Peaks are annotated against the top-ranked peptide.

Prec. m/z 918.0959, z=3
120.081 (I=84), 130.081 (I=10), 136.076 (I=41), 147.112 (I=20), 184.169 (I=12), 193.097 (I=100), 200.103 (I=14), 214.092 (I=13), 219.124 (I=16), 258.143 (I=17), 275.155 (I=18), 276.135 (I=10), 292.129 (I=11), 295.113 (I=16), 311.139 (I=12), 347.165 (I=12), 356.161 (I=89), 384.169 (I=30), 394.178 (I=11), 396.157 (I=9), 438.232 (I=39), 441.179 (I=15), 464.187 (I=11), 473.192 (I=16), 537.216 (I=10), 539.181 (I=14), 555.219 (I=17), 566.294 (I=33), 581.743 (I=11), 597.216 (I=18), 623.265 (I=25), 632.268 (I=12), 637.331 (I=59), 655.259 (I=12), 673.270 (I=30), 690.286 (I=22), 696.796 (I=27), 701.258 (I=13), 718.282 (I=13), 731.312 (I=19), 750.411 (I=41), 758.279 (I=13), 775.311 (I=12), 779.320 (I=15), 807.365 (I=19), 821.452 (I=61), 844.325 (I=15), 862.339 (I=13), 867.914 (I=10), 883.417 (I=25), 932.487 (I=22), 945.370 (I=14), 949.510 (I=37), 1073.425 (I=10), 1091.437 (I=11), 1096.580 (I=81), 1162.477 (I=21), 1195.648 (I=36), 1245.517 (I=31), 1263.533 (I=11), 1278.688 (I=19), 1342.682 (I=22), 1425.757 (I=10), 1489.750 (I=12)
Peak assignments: 147.112 is y(1) +K | 438.232 is y(3) +YQ | 566.294 is y(4) +Q | 637.331 is y(5) +A | 750.411 is y(6) +L | 821.452 is y(7) +A | 949.510 is y(8) +Q | 1096.580 is y(9) +F | 1195.648 is y(10) +V | 1342.682 is y(11) +M(+15.99) | 1489.750 is y(12) +F | 441.179 is b(3) +(+57.02)-YYG | 555.219 is b(5) +GG | 718.282 is b(6) +Y | 775.311 is b(7) +G | 862.339 is b(8) +S | 1091.437 is b(10) +TQ | 1162.477 is b(11) +A | 1263.533 is b(12) +T | 258.143 is y(2)-NH3 | 932.487 is y(8)-NH3 | 1278.688 is y(11)-CH4SO | 1425.757 is y(12)-CH4SO | 537.216 is b(5)-H2O | 844.325 is b(8)-H2O | 945.370 is b(9)-H2O | 1073.425 is b(10)-H2O | 1245.517 is b(12)-H2O | 193.097 is a(1) | 356.161 is a(2) | 690.286 is a(6) | 200.103 is QA internal | 276.135 is FQ internal | 292.129 is QY internal | 295.113 is FM(+15.99) internal | 394.178 is FM(+15.99)V internal | 396.157 is TFM(+15.99) internal | 120.081 is imm(F) | 136.076 is imm(Y)
Likeliest peptide: (+57.02)-YYGGGYGSTQATFM(+15.99)VFQALAQYQK
Estimated probability: 25%
Observed mass: 2751.266 Da

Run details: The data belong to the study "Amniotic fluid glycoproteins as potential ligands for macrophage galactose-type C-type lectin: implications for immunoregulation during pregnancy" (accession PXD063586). Biological source: Homo sapiens. Conditions of this sample: material: amniotic fluid. The digestion used trypsin. The mass spectrometer used for acquisition was Orbitrap Exploris 480.